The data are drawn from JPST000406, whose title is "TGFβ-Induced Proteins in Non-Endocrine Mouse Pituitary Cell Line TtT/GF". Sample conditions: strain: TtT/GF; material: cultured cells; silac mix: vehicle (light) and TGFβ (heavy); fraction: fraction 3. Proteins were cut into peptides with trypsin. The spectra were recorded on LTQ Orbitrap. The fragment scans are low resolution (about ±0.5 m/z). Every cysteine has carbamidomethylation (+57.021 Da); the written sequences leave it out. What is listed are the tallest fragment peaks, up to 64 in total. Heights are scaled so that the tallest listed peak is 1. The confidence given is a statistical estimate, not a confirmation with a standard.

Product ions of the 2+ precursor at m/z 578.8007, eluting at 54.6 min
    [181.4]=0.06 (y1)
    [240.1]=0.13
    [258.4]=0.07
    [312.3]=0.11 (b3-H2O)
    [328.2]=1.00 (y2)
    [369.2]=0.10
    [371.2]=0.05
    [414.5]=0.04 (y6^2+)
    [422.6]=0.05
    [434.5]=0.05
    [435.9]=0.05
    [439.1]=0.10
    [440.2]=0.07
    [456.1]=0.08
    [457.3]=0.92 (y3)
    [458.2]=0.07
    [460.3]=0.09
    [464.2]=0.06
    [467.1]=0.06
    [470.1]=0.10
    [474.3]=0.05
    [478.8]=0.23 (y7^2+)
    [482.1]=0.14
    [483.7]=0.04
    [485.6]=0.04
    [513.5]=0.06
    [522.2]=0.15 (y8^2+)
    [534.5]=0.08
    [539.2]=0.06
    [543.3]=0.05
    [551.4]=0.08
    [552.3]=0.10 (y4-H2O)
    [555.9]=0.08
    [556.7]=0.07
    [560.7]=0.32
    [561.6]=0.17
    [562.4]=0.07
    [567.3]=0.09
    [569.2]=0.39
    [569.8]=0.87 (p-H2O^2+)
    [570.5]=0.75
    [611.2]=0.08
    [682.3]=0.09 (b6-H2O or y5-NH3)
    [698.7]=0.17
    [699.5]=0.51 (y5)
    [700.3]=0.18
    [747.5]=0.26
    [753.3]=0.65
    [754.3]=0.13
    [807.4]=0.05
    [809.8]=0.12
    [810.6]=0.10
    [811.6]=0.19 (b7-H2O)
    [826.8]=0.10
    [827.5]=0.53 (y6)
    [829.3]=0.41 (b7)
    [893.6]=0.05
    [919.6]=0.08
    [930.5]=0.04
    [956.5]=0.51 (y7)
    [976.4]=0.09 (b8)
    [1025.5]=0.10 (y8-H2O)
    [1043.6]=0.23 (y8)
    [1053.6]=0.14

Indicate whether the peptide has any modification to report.
Yes. To be listed: a heavy SILAC label on R9.

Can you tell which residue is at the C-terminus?
The residue is arginine (R).

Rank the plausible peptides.
1) LSEQELEFR(+6.02) [0.99]

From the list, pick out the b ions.
b7 and b8.

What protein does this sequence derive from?
MICOS complex subunit Mic60 (Immt, Q8CAQ8), residues 516 to 524.